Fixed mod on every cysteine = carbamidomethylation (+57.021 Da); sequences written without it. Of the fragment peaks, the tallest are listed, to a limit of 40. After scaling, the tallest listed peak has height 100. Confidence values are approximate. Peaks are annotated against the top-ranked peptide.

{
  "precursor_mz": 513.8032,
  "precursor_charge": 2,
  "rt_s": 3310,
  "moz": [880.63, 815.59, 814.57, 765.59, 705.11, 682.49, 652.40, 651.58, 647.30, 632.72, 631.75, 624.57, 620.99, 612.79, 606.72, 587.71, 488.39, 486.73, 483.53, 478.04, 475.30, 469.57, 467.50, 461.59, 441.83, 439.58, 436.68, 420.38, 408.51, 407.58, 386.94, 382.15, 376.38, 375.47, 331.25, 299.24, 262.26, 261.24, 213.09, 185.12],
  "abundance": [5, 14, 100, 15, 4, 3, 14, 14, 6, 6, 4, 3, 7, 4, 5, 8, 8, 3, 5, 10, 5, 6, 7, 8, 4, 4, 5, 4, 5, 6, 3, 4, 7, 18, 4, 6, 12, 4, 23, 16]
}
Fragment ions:
| m/z | ion |
|---|---|
| 262.26 | y2 |
| 375.47 | y3 |
| 488.39 | y4 |
| 651.58 | y5 |
| 814.57 | y6 |
| 213.09 | b2 |
| 376.38 | b3 |
| 765.59 | b6 |
| 624.57 | a5 |
| 815.59 | y6 M+1 |
First choice: IVYYILSR (confidence 99%)
PTMs: none
Precursor mass error: +0.9 ppm
Matched intensity: 55%
Bonds covered: 5 of 7
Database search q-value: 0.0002
Measured neutral mass: 1025.592 Da
Order not shown by the fragments: I1-V2, S7-R8

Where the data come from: The sample was taken from Sus scrofa domesticus. The study characterises the proteomes of boar epididymal spermatozoa, ejaculated spermatozoa and seminal plasma to identify seminal plasma proteins bound to ejaculated sperm. Pooled samples from several boars were separated by SDS-PAGE into 20 gel bands each, and each band was analysed by nanoLC-MS/MS, in technical triplicate for the sperm samples. The sample: strain: Pietrain; material: ejaculated spermatozoa; health: mature fertile; fraction: gel band 3; extract: SDS extraction, SDS-PAGE in-gel tryptic digest. Protein digestion was performed with trypsin. Instrument: LTQ Orbitrap Velos, CID. Low-resolution MS/MS; allow 0.5 m/z on fragment masses.